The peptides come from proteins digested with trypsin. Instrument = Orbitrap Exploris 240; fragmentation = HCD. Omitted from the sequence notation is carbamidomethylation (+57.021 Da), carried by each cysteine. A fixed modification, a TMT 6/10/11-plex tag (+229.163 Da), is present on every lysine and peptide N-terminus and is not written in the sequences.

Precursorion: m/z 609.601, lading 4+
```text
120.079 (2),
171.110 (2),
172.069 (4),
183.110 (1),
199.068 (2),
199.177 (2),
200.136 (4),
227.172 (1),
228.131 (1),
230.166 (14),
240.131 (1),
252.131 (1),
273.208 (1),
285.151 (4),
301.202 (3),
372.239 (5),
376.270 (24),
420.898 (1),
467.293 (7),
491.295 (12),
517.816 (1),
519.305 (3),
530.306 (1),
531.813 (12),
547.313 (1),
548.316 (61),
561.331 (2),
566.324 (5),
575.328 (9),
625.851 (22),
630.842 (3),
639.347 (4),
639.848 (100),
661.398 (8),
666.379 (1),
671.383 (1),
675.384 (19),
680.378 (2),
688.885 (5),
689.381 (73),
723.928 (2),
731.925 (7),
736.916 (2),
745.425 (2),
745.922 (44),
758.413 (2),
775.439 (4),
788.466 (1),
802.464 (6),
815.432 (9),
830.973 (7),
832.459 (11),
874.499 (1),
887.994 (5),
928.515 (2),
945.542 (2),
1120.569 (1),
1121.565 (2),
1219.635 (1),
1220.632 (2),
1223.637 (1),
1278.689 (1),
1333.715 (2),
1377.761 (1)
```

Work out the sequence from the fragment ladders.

The precursor m/z of 609.601 at charge 4+ translates to a neutral mass of 2434.375 Da.

The y series is read from the C-terminus and starts from water plus a proton (19.018):
y1 376.270: +357.252 = K(+229.16)
y2 491.295: +115.025 = D
y3 548.316: +57.021 = G
y4 661.398: +113.082 = L/I
y5 775.439: +114.041 = N
y6 832.459: +57.020 = G
y7 945.542: +113.083 = L/I
The last y ion falls 1489.84 short of MH+, which corresponds to residues left unassigned

b series, reading in from the N-terminus, initial value a proton (1.007):
b1 301.202: +300.195 = A with the terminal +229.16
b2 372.239: +71.037 = A
b3 519.305: +147.066 = F
b ion 1278.689: +759.384 = residues left unassigned
b ion 1377.761: +99.072 = V

b 1377.761 plus y 945.542 differs from the neutral mass plus two protons by 113.09 = L/I

These steps get as far as AAF(759.384 Da)VLLGNLGDK, leaving the gaps open. L is written for L/I.

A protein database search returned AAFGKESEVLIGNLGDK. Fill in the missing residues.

GK(tmt)ESE weighs 759.397, for the gap of 759.384.
The peptide's calculated mass is 2434.404 Da.

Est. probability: 0.99
Fragment annotation:
mz,ion
376.270,y(1)
491.295,y(2)
548.316,y(3)
661.398,y(4)
775.439,y(5)
832.459,y(6)
945.542,y(7)
301.202,b(1)
372.239,b(2)
519.305,b(3)
467.293,b(5)²⁺
531.813,b(6)²⁺
575.328,b(7)²⁺
1278.689,b(8)
639.848,b(8)²⁺
1377.761,b(9)
689.381,b(9)²⁺
745.922,b(10)²⁺
802.464,b(11)²⁺
830.973,b(12)²⁺
887.994,b(13)²⁺
530.306,y(3)-H2O
758.413,y(5)-NH3
815.432,y(6)-NH3
928.515,y(7)-NH3
566.324,b(7)-H2O²⁺
630.842,b(8)-H2O²⁺
680.378,b(9)-H2O²⁺
736.916,b(10)-H2O²⁺
273.208,a(1)
171.110,int. IG
172.069,int. GN
199.177,int. LI-CO
200.136,int. NL-CO
227.172,int. LI
228.131,int. NL
285.151,int. IGN
120.079,imm. F
230.166,cleaved tag